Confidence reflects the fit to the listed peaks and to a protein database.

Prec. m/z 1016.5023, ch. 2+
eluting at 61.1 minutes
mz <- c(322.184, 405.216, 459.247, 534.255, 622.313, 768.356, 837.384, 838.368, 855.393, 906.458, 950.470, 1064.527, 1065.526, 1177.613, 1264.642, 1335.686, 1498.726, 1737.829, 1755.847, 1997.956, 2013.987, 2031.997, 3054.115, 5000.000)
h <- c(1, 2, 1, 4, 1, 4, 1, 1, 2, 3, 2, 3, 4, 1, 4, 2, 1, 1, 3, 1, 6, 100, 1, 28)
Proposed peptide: YLQEYASLGTGGGIYHFR
How sure: secure, 99%
Monoisotopic mass: 2030.9850 Da
Cleavages seen: 11 of 17
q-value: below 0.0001
Precursor neutral mass: 2030.990 Da
Order not fixed by the main ion series: Y1-L2, G9-T10, G11-I14, F17-R18
Assignments: y2+ = 322.184; b3+ = 405.216; y3+ = 459.247; b4+ = 534.255; y4+ = 622.313; b6+ = 768.356; b7-H2O+ = 837.384; b7-NH3+ = 838.368; b7+ = 855.393; y8+ = 906.458; b8-H2O+ = 950.470; y10+ = 1064.527; y10+ iso1 = 1065.526; y11+ = 1177.613; y12+ = 1264.642; y13+ = 1335.686; y14+ = 1498.726; y16-H2O+ = 1737.829; y16+ = 1755.847; parent+ = 2031.997

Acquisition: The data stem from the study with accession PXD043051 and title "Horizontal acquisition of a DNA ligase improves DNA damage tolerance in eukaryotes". Sample from Adineta vaga. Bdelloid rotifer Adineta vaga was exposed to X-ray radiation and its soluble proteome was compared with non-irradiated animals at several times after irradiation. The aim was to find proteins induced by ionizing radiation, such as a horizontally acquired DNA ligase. Experimental condition: material: whole animal soluble protein extract. Proteolytic enzyme: trypsin. Instrument for these spectra: timsTOF Pro.